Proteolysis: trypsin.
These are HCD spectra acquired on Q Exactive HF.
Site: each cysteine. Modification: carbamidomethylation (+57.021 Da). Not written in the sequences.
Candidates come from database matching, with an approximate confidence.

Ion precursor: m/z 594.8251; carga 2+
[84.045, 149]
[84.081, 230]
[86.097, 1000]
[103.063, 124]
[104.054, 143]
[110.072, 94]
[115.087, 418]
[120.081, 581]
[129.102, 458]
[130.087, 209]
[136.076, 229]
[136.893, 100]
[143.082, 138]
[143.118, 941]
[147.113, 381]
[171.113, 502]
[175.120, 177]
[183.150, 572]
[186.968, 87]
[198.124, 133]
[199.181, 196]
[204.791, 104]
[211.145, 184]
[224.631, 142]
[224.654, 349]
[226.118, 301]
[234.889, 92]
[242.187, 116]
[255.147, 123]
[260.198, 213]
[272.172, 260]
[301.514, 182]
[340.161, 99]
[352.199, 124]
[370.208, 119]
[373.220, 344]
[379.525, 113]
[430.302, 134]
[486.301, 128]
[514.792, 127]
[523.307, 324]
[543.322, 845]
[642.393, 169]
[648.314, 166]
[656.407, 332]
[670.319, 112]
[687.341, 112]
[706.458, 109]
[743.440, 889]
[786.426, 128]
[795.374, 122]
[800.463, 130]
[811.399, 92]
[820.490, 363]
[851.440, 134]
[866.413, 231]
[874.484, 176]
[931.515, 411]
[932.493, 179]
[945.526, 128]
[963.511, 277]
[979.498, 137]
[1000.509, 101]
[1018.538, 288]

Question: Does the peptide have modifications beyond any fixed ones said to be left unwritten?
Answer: Negative.

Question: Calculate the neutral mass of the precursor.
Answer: The value is 1187.636 Da, the product of (m/z − 1.00728) and 2.

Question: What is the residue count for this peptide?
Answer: The peptide has 12 residues.

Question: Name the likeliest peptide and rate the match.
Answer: GLSGMSLGITPR, 99%

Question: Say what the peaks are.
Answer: imm L/I = 86.097; a2 = 143.118; y7 = 743.440; y5 = 543.322; b2 = 171.113; y9 = 931.515; y3 = 373.220; y6 = 656.407; y10 = 1018.538; y2 = 272.172; y1 = 175.120; y8 = 874.484; imm M = 104.054; y4 = 486.301; y2-NH3 = 255.147; y10-H2O = 1000.509

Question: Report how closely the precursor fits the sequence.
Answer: Theory gives m/z 594.8239; the error is then +2.0 ppm.

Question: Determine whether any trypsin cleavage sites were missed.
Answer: Missed sites: 0.